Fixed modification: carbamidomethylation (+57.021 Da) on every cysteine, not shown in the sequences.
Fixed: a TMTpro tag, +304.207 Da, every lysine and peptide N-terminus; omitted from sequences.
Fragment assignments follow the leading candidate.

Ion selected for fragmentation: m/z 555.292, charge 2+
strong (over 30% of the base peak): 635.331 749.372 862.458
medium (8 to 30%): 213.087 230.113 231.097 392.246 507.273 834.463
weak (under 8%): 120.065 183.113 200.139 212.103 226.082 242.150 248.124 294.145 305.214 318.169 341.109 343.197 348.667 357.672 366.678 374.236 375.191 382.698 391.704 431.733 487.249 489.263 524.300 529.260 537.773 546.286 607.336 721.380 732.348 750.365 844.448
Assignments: b4 = 749.372, b5 = 862.458, b3 = 635.331, y2-H2O = 230.113, b2 = 507.273, y2-NH3 = 231.097, a5 = 834.463, b1 = 392.246, y2 = 248.124, a4 = 721.380, int(LQ) = 242.150, b4-NH3 = 732.348, parent-H2O++ = 546.286, y1 = 120.065, cleaved tag = 305.214, a3 = 607.336, b5-H2O = 844.448, y3-H2O = 343.197, b2-H2O = 489.263
Proposed sequence: SDQNLQT (almost certain, 99%)
PTMs: only the fixed ones
Molecular formula: C39[13C]7H77N11[15N]2O18
Intensity explained: 77%
Cleavages seen: 6 of 6
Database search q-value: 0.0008
Protein: Importin-7 (Ipo7, Q9EPL8)
Taxon: Mus musculus
Termini: one end was not made by the enzyme
Stretches of unproven order: none

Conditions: Material from Mus musculus was analysed. Experimental condition: extract: streptavidin-enriched biotinylated proteins; fraction: fraction 1. The proteins had been digested by trypsin. The spectra were recorded with HCD fragmentation.